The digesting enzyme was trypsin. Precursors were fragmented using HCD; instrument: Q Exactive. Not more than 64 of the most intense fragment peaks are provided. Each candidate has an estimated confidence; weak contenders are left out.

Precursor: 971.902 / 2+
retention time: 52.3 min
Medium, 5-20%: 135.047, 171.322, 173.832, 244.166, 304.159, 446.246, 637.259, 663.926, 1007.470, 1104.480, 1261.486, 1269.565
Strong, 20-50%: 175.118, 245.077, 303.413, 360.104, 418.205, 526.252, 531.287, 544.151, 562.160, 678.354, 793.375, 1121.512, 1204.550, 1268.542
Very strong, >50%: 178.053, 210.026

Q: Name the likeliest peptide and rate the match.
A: SDDEDIM[Oxidation]NDVDFLNER (0.99)

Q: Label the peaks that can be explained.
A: 175.118: y1+ | 245.077: int(DE) | 304.159: y2+ | 360.104: int(DDE) | 418.205: y3+ | 531.287: y4+ | 544.151: b5-H2O+ | 562.160: b5+ | 678.354: y5+ | 793.375: y6+ | 1007.470: y8+ | 1104.480: y9-NH3+ | 1121.512: y9+ | 1204.550: y10-CH4SO+ | 1268.542: y10+

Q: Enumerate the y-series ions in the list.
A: y1, y2, y3, y4, y5, y6, y8, y9 and y10.

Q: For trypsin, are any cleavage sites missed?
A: Count: 0.

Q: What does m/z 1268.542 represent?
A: m/z 1268.542 is identified as y10+, representing the last 10 residues (MNDVDFLNER), charge 1+.